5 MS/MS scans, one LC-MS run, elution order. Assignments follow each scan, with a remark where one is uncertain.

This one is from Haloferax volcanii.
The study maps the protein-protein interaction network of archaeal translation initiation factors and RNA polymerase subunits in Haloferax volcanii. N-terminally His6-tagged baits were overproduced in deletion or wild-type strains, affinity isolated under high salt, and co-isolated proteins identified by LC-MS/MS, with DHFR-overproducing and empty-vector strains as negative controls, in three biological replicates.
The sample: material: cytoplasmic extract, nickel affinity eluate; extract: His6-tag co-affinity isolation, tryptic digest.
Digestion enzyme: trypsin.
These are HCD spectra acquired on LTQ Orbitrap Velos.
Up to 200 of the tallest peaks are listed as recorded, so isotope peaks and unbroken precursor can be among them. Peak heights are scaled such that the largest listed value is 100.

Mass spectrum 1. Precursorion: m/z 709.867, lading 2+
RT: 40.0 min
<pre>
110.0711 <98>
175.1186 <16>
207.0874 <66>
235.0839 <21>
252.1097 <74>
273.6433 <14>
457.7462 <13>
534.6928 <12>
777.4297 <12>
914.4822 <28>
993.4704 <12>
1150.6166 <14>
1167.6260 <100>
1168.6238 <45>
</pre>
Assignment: HNPGVHFNELVR, probability 90%
Modified residues: none | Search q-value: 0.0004 | Source protein: Winged helix-turn-helix transcriptional regulator (FQA18_15905, A0A558G7F8) | Measured neutral mass: 1417.719 Da | Order not shown by the fragments: H1-N2, P3-V5, F7-V11
Labelled peaks:
* 110.0711 = imm H
* 175.1186 = y1
* 235.0839 = b2-NH3
* 252.1097 = b2
* 457.7462 = y7^2
* 777.4297 = y6
* 914.4822 = y7
* 1150.6166 = y10-NH3
* 1167.6260 = y10
* 1168.6238 = y10+i

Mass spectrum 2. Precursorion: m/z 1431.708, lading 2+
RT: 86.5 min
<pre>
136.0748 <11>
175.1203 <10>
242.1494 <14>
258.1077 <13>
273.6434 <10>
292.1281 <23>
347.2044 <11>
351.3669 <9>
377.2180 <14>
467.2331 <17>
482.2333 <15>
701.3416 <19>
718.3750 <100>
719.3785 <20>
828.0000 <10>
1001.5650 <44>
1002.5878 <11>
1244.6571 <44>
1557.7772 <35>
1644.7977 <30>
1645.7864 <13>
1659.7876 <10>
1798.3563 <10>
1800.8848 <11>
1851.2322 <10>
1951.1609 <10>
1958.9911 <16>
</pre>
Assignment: YAGLAGELESAGVSPTDAGDLAVPHHATR, probability 90%
Modified residues: none | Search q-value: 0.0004 | Source protein: Arginase (rocF, A0A558GEV3) | Measured neutral mass: 2861.401 Da | Order not shown by the fragments: Y1-G3, L4-E9, S10-A11, G12-V13, P15-D17, A18-D20, L21-V23, P24-H26, A27-T28
Labelled peaks:
* 136.0748 = imm Y
* 175.1203 = y1
* 242.1494 = internal-AGL
* 258.1077 = internal-AGE
* 292.1281 = b3
* 347.2044 = y3
* 467.2331 = y4-NH3
* 701.3416 = y6-NH3
* 718.3750 = y6
* 719.3785 = y6+i
* 1001.5650 = y9
* 1244.6571 = y12
* 1557.7772 = y15
* 1644.7977 = y16
* 1800.8848 = y18
* 1958.9911 = y20

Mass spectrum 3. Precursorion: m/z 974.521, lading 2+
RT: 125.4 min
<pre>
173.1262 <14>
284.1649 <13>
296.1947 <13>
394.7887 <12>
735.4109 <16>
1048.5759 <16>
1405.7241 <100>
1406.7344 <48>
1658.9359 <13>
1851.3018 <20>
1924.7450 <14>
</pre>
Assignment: LSLTQPEMALEWFVKR, probability 60%; alternatively none of these, probability 40%
Measured neutral mass: 1947.027 Da
Labelled peaks:
* 173.1262 = a2
* 296.1947 = b3-H2O
* 1048.5759 = y8
* 1405.7241 = y11
* 1406.7344 = y11+i

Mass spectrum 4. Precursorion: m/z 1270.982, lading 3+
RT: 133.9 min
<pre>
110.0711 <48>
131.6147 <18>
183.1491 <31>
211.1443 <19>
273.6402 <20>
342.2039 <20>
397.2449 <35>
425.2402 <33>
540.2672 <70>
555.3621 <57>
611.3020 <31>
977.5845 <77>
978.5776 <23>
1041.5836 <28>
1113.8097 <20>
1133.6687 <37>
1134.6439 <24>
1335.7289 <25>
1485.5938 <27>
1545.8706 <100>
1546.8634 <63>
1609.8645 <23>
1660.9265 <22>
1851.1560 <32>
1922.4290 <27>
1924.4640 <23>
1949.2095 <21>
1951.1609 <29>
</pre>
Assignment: (pyro)-QSLLDAPIIEKGDYEYFVHPISDGVPM(ox)LEPGLLR, probability 60%; alternatively none of these, probability 40%
Measured neutral mass: 3809.924 Da
Labelled peaks:
* 110.0711 = imm H
* 342.2039 = internal-LLD
* 397.2449 = a4
* 425.2402 = b4
* 540.2672 = b5
* 555.3621 = y5
* 611.3020 = b6
* 977.5845 = y9-CH4SO
* 1041.5836 = y9
* 1133.6687 = y11-CH4SO
* 1335.7289 = y13-CH4SO
* 1545.8706 = y15-CH4SO
* 1546.8634 = y15-CH4SO+i
* 1609.8645 = y15

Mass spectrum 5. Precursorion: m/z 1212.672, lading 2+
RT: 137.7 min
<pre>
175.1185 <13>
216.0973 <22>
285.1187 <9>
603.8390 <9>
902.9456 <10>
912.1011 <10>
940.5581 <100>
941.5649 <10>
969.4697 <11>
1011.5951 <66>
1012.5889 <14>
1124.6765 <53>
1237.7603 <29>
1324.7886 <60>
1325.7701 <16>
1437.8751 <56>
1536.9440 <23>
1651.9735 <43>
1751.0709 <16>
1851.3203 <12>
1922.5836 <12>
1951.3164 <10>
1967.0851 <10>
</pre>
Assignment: ELSQSEVDVLSLIAPAASINIVR, probability 99%
Modified residues: none | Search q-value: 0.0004 | Source protein: Aspartate carbamoyltransferase regulatory chain (pyrI, A0A558G871) | Measured neutral mass: 2423.329 Da | Order not shown by the fragments: E1-V7, P15-V22
Labelled peaks:
* 175.1185 = y1
* 216.0973 = internal-SQ
* 940.5581 = y9
* 941.5649 = y9+i
* 1011.5951 = y10
* 1124.6765 = y11
* 1237.7603 = y12
* 1324.7886 = y13
* 1437.8751 = y14
* 1536.9440 = y15
* 1651.9735 = y16